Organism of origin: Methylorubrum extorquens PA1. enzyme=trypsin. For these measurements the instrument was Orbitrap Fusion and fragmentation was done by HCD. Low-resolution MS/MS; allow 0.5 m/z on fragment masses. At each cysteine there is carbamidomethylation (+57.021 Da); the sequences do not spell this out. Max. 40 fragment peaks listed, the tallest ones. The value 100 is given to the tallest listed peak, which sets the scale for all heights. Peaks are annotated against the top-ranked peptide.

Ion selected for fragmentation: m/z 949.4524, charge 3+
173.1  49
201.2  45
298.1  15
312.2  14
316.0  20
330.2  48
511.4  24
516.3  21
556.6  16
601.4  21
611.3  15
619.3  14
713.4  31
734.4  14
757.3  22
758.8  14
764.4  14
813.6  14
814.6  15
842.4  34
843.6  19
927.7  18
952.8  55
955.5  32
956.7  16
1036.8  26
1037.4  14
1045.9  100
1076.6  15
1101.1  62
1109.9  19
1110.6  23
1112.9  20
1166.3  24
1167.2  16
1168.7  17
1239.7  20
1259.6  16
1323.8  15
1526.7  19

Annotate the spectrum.
m/z 1045.9: y19(2+)
m/z 952.8: y18(2+)
m/z 173.1: a2
m/z 330.2: b3
m/z 201.2: b2
m/z 842.4: y7
m/z 955.5: y8
m/z 713.4: y6
m/z 1036.8: y19-18(2+)
m/z 511.4: y4
m/z 1166.3: y21(2+)
m/z 757.3: b6
m/z 516.3: b4
m/z 601.4: a5
m/z 1239.7: y12
m/z 843.6: y7 M+1
m/z 1526.7: y15
m/z 1109.9: y20(2+)
m/z 1168.7: b21(2+) or y11
m/z 556.6: y10(2+)
m/z 1323.8: y23(2+)
m/z 764.4: y15(2+)
m/z 312.2: b3-18
m/z 813.6: y16(2+)

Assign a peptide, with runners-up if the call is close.
- TVEWLQWYDVTADAGGVLESDAHQR (99%)

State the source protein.
Helix-turn-helix transcriptional regulator (BK022_13645, A0A1S1P4R0), residues 123 to 147.

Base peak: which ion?
What appears at m/z 1045.9 is y19(2+), namely the last 19 residues (WYDVTADAGGVLESDAHQR), charge 2+.

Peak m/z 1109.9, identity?
The identity of the m/z 1109.9 peak is y20(2+): the last 20 residues (QWYDVTADAGGVLESDAHQR), charge 2+.

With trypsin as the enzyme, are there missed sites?
The peptide contains none.